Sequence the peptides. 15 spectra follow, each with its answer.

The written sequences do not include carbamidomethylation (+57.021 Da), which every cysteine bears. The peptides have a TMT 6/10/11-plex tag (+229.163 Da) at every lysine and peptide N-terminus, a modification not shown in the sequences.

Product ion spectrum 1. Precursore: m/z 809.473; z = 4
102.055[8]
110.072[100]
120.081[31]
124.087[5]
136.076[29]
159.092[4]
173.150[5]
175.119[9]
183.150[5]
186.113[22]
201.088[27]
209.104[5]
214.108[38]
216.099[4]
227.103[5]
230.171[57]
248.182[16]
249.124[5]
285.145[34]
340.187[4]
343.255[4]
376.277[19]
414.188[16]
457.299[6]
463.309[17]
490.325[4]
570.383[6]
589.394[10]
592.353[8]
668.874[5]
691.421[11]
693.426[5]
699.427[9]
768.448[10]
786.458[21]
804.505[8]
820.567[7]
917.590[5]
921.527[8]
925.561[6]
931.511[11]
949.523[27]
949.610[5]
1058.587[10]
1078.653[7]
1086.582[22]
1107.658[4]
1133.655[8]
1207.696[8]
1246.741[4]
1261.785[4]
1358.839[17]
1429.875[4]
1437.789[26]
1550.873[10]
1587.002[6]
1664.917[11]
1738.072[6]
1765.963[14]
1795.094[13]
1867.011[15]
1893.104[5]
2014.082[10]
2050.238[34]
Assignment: NLLESYHVPELIKDAHLLVESK, near certain, 98%
Annotation: {"376.277": "y1", "463.309": "y2", "592.353": "y3", "691.421": "y4", "804.505": "y5", "917.590": "y6", "2050.238": "y14", "457.299": "b2", "570.383": "b3", "699.427": "b4", "786.458": "b5", "949.523": "b6", "1086.582": "b7", "768.448": "b5-H2O", "931.511": "b6-H2O", "921.527": "a6", "1058.587": "a7", "209.104": "int AH", "227.103": "int PE", "340.187": "int PEL", "925.561": "int PELIKD", "102.055": "Imm-E", "110.072": "Imm-H", "136.076": "Imm-Y", "230.171": "tag ion"}

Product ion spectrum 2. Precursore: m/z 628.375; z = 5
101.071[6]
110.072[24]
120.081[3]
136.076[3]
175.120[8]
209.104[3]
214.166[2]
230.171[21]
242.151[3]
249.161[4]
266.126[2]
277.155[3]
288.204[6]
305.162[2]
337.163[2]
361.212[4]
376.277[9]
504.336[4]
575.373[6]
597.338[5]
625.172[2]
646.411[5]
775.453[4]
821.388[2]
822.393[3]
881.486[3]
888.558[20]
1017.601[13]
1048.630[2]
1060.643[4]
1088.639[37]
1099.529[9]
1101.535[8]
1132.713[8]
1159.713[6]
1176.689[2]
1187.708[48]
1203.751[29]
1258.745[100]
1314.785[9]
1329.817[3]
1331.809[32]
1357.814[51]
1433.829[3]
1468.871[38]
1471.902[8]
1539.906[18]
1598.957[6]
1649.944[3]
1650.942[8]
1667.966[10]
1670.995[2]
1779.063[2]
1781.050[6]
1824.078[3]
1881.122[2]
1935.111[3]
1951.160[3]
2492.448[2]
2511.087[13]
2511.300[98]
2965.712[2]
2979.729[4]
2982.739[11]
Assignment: SKVDEAVAVLQAHQAKEAAQK, near certain, 99%
Annotation: {"376.277": "y1", "504.336": "y2", "575.373": "y3", "646.411": "y4", "775.453": "y5", "1132.713": "y6", "1203.751": "y7", "1331.809": "y8", "1468.871": "y9", "1539.906": "y10", "1667.966": "y11", "1781.050": "y12", "1951.160": "y14", "888.558": "b4", "1017.601": "b5", "1088.639": "b6", "1187.708": "b7", "1258.745": "b8", "1357.814": "b9", "1598.957": "b11", "1935.111": "b14", "2492.448": "b17", "1314.785": "y8-NH3", "1649.944": "y11-H2O", "1650.942": "y11-NH3", "1060.643": "a6", "1159.713": "a7", "1329.817": "a9", "209.104": "int AH", "242.151": "int LQ", "266.126": "int HQ", "337.163": "int QAH", "101.071": "Imm-Q", "110.072": "Imm-H", "230.171": "tag ion"}

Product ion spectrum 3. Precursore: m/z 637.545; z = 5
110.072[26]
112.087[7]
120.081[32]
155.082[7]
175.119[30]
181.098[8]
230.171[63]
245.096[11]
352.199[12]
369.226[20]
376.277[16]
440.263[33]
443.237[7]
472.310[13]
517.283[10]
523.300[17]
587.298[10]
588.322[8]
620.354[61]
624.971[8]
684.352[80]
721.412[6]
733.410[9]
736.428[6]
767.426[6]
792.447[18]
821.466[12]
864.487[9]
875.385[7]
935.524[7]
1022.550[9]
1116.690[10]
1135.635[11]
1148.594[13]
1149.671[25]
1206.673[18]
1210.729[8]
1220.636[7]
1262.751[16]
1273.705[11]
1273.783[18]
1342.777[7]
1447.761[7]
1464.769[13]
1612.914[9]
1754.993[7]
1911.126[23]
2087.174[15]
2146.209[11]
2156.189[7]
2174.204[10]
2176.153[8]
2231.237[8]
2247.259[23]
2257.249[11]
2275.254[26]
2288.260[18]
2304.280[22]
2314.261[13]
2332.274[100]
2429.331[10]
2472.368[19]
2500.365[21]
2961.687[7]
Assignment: SAEAFGKIVAERPGTNSTGPAPM[Oxidation]APPR, near certain, 99%
Annotation: {"175.119": "y1", "369.226": "y3", "440.263": "y4", "587.298": "y5", "684.352": "y6", "517.283": "b3", "588.322": "b4", "1149.671": "b7", "1262.751": "b8", "2087.174": "b16", "2174.204": "b17", "2275.254": "b18", "2332.274": "b19", "2429.331": "b20", "2500.365": "b21", "352.199": "y3-NH3", "523.300": "y5-CH4SO", "620.354": "y6-CH4SO", "2156.189": "b17-H2O", "2257.249": "b18-H2O", "2314.261": "b19-H2O", "1447.761": "b25-H2O²⁺", "2146.209": "a17", "2247.259": "a18", "2304.280": "a19", "2472.368": "a21", "155.082": "int PG", "245.096": "int PM[Oxidation]", "112.087": "Imm-R-NH3", "120.081": "Imm-F", "230.171": "tag ion"}

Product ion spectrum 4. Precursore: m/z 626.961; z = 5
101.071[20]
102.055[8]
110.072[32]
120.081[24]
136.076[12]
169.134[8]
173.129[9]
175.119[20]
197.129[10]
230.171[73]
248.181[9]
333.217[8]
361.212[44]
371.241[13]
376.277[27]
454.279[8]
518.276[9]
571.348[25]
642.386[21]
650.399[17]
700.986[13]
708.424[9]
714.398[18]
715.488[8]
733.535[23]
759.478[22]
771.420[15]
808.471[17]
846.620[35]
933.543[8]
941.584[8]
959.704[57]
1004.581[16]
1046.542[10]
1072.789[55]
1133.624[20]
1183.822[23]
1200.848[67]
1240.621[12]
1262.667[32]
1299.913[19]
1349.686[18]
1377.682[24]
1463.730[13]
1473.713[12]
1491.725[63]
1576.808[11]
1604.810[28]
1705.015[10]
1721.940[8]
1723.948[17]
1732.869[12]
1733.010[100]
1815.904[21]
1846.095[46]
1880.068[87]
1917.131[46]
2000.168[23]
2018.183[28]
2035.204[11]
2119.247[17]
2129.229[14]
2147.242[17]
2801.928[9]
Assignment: KGDSSAEELKLATQLTGPVM[Oxidation]PVR, near certain, 99%
Annotation: {"175.119": "y1", "371.241": "y3", "518.276": "y4", "714.398": "y6", "771.420": "y7", "759.478": "b3", "933.543": "b5", "1004.581": "b6", "1133.624": "b7", "1262.667": "b8", "1733.010": "b10", "1846.095": "b11", "1917.131": "b12", "2018.183": "b13", "454.279": "y4-CH4SO", "650.399": "y6-CH4SO", "808.471": "y8-CH4SO", "2000.168": "b13-H2O", "2129.229": "b14-NH3", "1705.015": "a10", "101.071": "Imm-Q", "102.055": "Imm-E", "230.171": "tag ion"}

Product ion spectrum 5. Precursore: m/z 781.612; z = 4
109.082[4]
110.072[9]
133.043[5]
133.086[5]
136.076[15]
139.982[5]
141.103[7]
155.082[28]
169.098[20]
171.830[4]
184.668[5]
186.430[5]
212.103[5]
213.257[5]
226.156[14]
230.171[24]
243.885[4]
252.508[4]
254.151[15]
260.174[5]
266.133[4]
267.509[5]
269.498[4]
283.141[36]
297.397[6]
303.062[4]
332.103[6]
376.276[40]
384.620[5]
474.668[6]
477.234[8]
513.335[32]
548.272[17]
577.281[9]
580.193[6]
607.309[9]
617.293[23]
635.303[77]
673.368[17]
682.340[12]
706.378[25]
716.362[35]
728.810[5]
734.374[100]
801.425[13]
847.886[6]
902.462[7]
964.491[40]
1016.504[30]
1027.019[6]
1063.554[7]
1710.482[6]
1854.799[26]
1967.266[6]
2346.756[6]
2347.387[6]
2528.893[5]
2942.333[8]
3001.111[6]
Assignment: CSASVPANPGVCGNCGENVYQCHK, near certain, 99%
Annotation: {"376.276": "y1", "513.335": "y2", "673.368": "y3", "801.425": "y4", "964.491": "y5", "1063.554": "y6", "682.340": "y9²⁺", "847.886": "y12²⁺", "1854.799": "y13", "477.234": "b2", "548.272": "b3", "635.303": "b4", "734.374": "b5", "902.462": "b7", "1016.504": "b8", "617.293": "b4-H2O", "716.362": "b5-H2O", "607.309": "a4", "706.378": "a5", "141.103": "int PA-CO", "155.082": "int PG", "169.098": "int PA", "212.103": "int NP", "254.151": "int PGV", "283.141": "int PAN", "332.103": "int CGN", "110.072": "Imm-H", "133.043": "Imm-C(cam)", "136.076": "Imm-Y", "230.171": "tag ion"}

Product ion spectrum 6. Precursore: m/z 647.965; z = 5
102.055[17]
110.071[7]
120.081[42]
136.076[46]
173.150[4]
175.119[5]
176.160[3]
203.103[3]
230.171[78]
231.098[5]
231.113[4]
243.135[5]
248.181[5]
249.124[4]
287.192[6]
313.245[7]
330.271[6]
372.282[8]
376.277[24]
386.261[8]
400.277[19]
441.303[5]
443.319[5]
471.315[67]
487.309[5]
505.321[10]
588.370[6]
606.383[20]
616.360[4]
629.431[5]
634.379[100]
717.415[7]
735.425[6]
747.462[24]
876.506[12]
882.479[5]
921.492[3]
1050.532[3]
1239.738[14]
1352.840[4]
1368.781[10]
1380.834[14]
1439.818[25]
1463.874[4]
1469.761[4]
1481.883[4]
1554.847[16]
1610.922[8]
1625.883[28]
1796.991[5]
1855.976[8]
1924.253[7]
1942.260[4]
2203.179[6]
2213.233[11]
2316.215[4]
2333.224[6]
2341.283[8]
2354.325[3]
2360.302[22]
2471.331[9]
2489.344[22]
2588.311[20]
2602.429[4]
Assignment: GIAYIEFKTEADAEKTFEEK, near certain, 99%
Annotation: {"376.277": "y1", "505.321": "y2", "882.479": "y5", "1239.738": "y6", "1368.781": "y7", "1439.818": "y8", "1554.847": "y9", "1625.883": "y10", "1855.976": "y12", "2213.233": "y13", "2360.302": "y14", "2489.344": "y15", "287.192": "b1", "400.277": "b2", "471.315": "b3", "634.379": "b4", "747.462": "b5", "876.506": "b6", "1380.834": "b8", "1481.883": "b9", "1610.922": "b10", "1796.991": "b12", "2354.325": "b15", "2602.429": "b17", "487.309": "y2-H2O", "2471.331": "y15-H2O", "1463.874": "b9-H2O", "372.282": "a2", "443.319": "a3", "606.383": "a4", "1352.840": "a8", "203.103": "int TE-CO", "231.098": "int TE", "231.113": "int TF-H2O", "243.135": "int IE", "249.124": "int TF", "735.425": "int EFKT", "102.055": "Imm-E", "120.081": "Imm-F", "136.076": "Imm-Y", "230.171": "tag ion"}

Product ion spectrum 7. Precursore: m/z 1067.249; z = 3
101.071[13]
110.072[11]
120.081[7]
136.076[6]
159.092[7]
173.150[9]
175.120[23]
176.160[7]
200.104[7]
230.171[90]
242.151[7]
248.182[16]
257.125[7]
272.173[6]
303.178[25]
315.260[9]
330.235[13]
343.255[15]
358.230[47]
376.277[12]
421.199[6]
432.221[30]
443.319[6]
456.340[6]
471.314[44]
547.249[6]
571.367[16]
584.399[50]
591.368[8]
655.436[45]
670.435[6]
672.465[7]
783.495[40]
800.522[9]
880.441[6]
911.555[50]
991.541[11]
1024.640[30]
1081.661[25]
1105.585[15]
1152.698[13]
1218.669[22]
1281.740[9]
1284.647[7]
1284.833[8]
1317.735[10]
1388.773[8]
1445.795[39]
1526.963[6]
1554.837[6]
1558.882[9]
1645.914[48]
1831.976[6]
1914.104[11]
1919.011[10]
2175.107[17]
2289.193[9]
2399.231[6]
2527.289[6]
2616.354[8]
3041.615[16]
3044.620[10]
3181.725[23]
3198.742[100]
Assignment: QLLAQQLGAESADSIGAVLNSKDEQR, near certain, 99%
Annotation: {"175.120": "y1", "303.178": "y2", "432.221": "y3", "547.249": "y4", "991.541": "y6", "1105.585": "y7", "1218.669": "y8", "1317.735": "y9", "1388.773": "y10", "1445.795": "y11", "1558.882": "y12", "1645.914": "y13", "1831.976": "y15", "1919.011": "y16", "2289.193": "y20", "2616.354": "y23", "358.230": "b1", "471.314": "b2", "584.399": "b3", "655.436": "b4", "783.495": "b5", "911.555": "b6", "1024.640": "b7", "1081.661": "b8", "1152.698": "b9", "1281.740": "b10", "1554.837": "b13", "2399.231": "y21-H2O", "2527.289": "y22-H2O", "330.235": "a1", "443.319": "a2", "200.104": "int AQ", "242.151": "int QL", "257.125": "int QQ", "101.071": "Imm-Q", "230.171": "tag ion"}

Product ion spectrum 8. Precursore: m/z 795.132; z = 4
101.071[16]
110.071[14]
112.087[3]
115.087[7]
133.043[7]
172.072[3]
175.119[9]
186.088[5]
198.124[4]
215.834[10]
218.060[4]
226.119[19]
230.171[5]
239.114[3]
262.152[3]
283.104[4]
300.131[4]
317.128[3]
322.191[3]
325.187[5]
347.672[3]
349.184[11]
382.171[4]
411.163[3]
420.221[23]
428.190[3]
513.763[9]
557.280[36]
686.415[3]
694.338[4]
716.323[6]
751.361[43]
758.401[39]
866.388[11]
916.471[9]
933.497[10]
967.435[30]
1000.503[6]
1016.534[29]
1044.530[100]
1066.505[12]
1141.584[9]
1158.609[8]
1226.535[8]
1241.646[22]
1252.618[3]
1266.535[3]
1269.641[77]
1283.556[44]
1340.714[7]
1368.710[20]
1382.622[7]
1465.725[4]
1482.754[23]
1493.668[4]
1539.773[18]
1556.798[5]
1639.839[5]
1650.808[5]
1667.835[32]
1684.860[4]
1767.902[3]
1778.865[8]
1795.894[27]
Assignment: RQEDGTQPQVNGQQVGCVTDGHHASSR, near certain, 99%
Annotation: {"175.119": "y1", "262.152": "y2", "349.184": "y3", "420.221": "y4", "557.280": "y5", "694.338": "y6", "347.672": "y6²⁺", "751.361": "y7", "866.388": "y8", "967.435": "y9", "1066.505": "y10", "1226.535": "y11", "1283.556": "y12", "1382.622": "y13", "322.191": "b3²⁺", "758.401": "b4", "916.471": "b6", "1044.530": "b7", "1141.584": "b8", "1269.641": "b9", "1368.710": "b10", "1482.754": "b11", "1539.773": "b12", "1667.835": "b13", "1795.894": "b14", "1266.535": "y12-NH3", "1493.668": "y14-NH3", "513.763": "b7-H2O²⁺", "1252.618": "b9-NH3", "1465.725": "b11-NH3", "1650.808": "b13-NH3", "1778.865": "b14-NH3", "1016.534": "a7", "1241.646": "a9", "1340.714": "a10", "1639.839": "a13", "1767.902": "a14", "172.072": "int NG", "186.088": "int GQ", "198.124": "int QP-CO", "218.060": "int GC", "226.119": "int QP", "300.131": "int NGQ", "317.128": "int VGC", "325.187": "int PQV", "411.163": "int TDGH", "428.190": "int NGQQ", "101.071": "Imm-Q", "110.071": "Imm-H", "112.087": "Imm-R-NH3", "133.043": "Imm-C(cam)", "230.171": "tag ion"}

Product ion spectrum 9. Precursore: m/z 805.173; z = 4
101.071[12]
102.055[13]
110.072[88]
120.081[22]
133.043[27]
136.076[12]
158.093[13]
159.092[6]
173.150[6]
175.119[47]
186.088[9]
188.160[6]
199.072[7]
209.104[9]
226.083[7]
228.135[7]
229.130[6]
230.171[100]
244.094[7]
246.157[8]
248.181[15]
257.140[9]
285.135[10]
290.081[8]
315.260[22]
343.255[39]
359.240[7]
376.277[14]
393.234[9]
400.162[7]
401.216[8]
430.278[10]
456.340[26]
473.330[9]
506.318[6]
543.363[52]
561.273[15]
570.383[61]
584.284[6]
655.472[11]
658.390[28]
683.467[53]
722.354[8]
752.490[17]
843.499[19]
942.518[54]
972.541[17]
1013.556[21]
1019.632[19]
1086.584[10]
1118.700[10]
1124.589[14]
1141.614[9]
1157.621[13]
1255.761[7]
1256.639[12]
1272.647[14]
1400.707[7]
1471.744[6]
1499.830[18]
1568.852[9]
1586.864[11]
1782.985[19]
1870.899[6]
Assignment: GFIKDVHEDSLTVVFENNWQPER, very likely, 90%
Annotation: {"175.119": "y1", "401.216": "y3", "1019.632": "b5", "1118.700": "b6", "1255.761": "b7", "1499.830": "b9", "1586.864": "b10", "158.093": "y1-NH3", "1568.852": "b10-H2O", "1782.985": "b12-H2O", "101.071": "Imm-Q", "102.055": "Imm-E", "110.072": "Imm-H", "120.081": "Imm-F", "159.092": "Imm-W", "230.171": "tag ion"}

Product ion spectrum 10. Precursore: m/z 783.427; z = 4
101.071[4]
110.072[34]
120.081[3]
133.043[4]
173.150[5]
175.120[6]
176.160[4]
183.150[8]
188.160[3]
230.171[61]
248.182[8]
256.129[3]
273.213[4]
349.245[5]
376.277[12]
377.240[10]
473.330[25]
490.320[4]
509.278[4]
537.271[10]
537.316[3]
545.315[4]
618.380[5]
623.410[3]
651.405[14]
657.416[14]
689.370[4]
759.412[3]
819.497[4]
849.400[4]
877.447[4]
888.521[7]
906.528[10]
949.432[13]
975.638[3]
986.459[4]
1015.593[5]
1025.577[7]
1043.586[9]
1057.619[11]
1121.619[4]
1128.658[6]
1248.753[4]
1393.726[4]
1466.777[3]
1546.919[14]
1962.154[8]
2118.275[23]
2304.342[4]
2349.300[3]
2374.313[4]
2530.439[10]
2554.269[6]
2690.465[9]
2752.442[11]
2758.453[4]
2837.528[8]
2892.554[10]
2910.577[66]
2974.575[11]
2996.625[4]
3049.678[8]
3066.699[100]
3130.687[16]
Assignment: FCPEADSKTM[Oxidation]LQCLKQNK, very likely, 90%
Annotation: {"376.277": "y1", "490.320": "y2", "618.380": "y3", "975.638": "y4", "1248.753": "y6", "689.370": "y17⁴⁺", "377.240": "b1", "537.271": "b2", "949.432": "b6", "1393.726": "b8", "2118.275": "y12-CH4SO", "2304.342": "y14-CH4SO", "2530.439": "y16-CH4SO", "2690.465": "y17-CH4SO", "349.245": "a1", "509.278": "a2", "3130.687": "precursor", "101.071": "Imm-Q", "120.081": "Imm-F", "133.043": "Imm-C(cam)", "230.171": "tag ion"}

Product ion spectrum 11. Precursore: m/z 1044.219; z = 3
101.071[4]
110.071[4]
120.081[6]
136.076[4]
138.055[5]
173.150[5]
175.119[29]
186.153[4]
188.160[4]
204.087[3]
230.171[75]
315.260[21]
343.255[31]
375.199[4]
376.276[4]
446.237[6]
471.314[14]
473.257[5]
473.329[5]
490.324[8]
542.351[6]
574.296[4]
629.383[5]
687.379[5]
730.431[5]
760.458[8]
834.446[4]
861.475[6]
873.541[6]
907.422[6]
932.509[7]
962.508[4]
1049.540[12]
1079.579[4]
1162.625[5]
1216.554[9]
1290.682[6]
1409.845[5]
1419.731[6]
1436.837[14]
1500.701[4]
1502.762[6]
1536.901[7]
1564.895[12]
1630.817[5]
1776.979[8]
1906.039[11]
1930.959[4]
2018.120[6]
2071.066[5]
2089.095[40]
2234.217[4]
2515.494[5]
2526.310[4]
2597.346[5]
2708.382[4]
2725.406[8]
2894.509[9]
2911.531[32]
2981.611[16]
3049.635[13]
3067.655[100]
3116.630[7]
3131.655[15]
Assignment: IQASTMAFKQM[Oxidation]EQISQFLQAAER, near certain, 99%
Annotation: {"175.119": "y1", "375.199": "y3", "446.237": "y4", "574.296": "y5", "687.379": "y6", "834.446": "y7", "962.508": "y8", "1049.540": "y9", "1162.625": "y10", "1290.682": "y11", "1419.731": "y12", "343.255": "b1", "471.314": "b2", "542.351": "b3", "629.383": "b4", "730.431": "b5", "861.475": "b6", "932.509": "b7", "1079.579": "b8", "1436.837": "b9", "1564.895": "b10", "1502.762": "y13-CH4SO", "1630.817": "y14-CH4SO", "1776.979": "b12-CH4SO", "2018.120": "b14-CH4SO", "315.260": "a1", "1536.901": "a10", "101.071": "Imm-Q", "120.081": "Imm-F", "230.171": "tag ion"}

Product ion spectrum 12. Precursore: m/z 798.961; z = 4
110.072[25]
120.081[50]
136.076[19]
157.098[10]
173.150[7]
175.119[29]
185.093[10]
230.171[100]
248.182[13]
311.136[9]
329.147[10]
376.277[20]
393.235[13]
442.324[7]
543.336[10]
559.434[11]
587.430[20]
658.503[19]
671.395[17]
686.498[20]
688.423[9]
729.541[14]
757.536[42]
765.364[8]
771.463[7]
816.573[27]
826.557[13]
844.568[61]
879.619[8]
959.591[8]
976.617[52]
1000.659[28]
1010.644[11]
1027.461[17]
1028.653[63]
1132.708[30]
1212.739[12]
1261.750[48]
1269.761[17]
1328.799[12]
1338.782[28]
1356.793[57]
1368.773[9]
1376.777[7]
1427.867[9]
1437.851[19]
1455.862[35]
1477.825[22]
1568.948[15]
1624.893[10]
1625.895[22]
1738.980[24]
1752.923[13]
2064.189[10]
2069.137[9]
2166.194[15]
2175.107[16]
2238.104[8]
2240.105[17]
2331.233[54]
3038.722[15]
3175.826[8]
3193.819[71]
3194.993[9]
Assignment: KVASPSPSGSVLFTDEGVPKFLSR, near certain, 99%
Annotation: {"175.119": "y1", "976.617": "y6", "1132.708": "y8", "1261.750": "y9", "1376.777": "y10", "1477.825": "y11", "1624.893": "y12", "587.430": "b1", "686.498": "b2", "757.536": "b3", "844.568": "b4", "1028.653": "b6", "1212.739": "b8", "1269.761": "b9", "1356.793": "b10", "1455.862": "b11", "1568.948": "b12", "959.591": "y6-NH3", "826.557": "b4-H2O", "1010.644": "b6-H2O", "1338.782": "b10-H2O", "1437.851": "b11-H2O", "559.434": "a1", "658.503": "a2", "729.541": "a3", "816.573": "a4", "1000.659": "a6", "1328.799": "a10", "1427.867": "a11", "157.098": "int GV", "185.093": "int SP", "329.147": "int SPSG", "120.081": "Imm-F", "230.171": "tag ion"}

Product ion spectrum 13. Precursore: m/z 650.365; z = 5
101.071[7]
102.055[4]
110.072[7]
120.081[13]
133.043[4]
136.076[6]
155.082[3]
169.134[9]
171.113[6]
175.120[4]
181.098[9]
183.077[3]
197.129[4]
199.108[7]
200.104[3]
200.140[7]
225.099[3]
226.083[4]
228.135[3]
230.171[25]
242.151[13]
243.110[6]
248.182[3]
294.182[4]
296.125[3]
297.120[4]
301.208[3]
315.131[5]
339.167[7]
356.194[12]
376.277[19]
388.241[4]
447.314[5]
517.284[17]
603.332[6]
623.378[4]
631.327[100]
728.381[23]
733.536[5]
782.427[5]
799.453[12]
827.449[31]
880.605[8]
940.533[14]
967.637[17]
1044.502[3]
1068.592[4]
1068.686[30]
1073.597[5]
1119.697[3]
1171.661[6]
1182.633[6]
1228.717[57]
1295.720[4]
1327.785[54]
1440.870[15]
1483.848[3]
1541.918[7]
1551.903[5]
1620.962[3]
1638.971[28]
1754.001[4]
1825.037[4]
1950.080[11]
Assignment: ASENPVLQNIQADPTIVCTSFKK, near certain, 99%
Annotation: {"376.277": "y1", "733.536": "y2", "880.605": "y3", "967.637": "y4", "1068.686": "y5", "1228.717": "y6", "1327.785": "y7", "1440.870": "y8", "1541.918": "y9", "1638.971": "y10", "1754.001": "y11", "1825.037": "y12", "301.208": "b1", "388.241": "b2", "517.284": "b3", "631.327": "b4", "728.381": "b5", "827.449": "b6", "940.533": "b7", "1068.592": "b8", "1182.633": "b9", "1295.720": "b10", "1620.962": "y10-H2O", "603.332": "a4", "799.453": "a6", "169.134": "int PV-CO", "171.113": "int PT-CO", "181.098": "int PT-H2O", "197.129": "int PV", "199.108": "int PT", "200.104": "int QA", "200.140": "int NI-CO", "228.135": "int NI", "242.151": "int LQ", "243.110": "int QN", "315.131": "int QAD", "356.194": "int LQN", "101.071": "Imm-Q", "102.055": "Imm-E", "120.081": "Imm-F", "133.043": "Imm-C(cam)", "230.171": "tag ion"}

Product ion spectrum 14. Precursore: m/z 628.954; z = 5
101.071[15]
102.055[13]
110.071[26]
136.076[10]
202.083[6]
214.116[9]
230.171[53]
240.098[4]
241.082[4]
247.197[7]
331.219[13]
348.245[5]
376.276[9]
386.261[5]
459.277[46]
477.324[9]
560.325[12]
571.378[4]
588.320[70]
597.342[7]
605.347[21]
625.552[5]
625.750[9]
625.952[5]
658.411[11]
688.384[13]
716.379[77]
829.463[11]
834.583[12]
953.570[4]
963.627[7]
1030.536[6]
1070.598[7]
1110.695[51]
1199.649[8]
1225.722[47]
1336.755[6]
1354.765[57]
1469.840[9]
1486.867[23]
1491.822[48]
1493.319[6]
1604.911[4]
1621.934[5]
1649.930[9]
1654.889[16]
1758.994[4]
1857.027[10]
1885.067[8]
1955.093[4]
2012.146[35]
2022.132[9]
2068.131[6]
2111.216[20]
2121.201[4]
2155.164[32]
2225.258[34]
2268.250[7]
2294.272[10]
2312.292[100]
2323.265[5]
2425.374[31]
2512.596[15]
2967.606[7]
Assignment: TQEQISNVKYHEDFEKTK, near certain, 99%
Annotation: {"376.276": "y1", "477.324": "y2", "834.583": "y3", "963.627": "y4", "1110.695": "y5", "1225.722": "y6", "1354.765": "y7", "1491.822": "y8", "1654.889": "y9", "2012.146": "y10", "2111.216": "y11", "2225.258": "y12", "2312.292": "y13", "2425.374": "y14", "331.219": "b1", "459.277": "b2", "588.320": "b3", "716.379": "b4", "829.463": "b5", "1030.536": "b7", "1486.867": "b9", "1649.930": "b10", "1336.755": "y7-H2O", "2294.272": "y13-H2O", "1469.840": "b9-NH3", "560.325": "a3", "688.384": "a4", "1621.934": "a10", "625.552": "precursor-NH3⁵⁺", "202.083": "int SN", "571.378": "int NVK", "658.411": "int SNVK", "101.071": "Imm-Q", "102.055": "Imm-E", "110.071": "Imm-H", "136.076": "Imm-Y", "230.171": "tag ion", "625.750": "precursor-NH3⁵⁺+i", "625.952": "precursor-NH3⁵⁺+2i"}

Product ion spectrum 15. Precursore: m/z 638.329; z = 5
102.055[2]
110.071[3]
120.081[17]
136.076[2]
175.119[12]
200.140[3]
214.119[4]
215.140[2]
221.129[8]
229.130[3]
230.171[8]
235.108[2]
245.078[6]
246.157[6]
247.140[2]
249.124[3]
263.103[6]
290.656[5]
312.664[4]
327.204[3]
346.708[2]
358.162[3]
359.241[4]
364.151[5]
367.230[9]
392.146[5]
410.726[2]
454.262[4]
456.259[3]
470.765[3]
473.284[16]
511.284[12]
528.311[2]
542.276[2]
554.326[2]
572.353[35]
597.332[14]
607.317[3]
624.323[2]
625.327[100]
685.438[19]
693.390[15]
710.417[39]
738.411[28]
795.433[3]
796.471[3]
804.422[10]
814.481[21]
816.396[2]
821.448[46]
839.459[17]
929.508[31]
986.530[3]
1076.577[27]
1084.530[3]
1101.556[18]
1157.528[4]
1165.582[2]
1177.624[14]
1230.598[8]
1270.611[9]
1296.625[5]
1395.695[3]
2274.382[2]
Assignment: CYPHPGSELPLQALVMGEGTCEKR, very likely, 90%
Annotation: {"175.119": "y1", "821.448": "y4", "1165.582": "y8", "1296.625": "y9", "1395.695": "y10", "1157.528": "b8", "1270.611": "b9", "804.422": "y4-NH3", "102.055": "Imm-E", "110.071": "Imm-H", "136.076": "Imm-Y", "230.171": "tag ion"}

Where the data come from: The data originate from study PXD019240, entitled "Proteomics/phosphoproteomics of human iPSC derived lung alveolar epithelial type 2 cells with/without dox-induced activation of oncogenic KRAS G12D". Species sampled: Homo sapiens. Protease used: trypsin. Note that the instrument was Q Exactive HF-X. These are deconvoluted peaks, so an ion of higher charge, the precursor included, can appear at its 1+ m/z.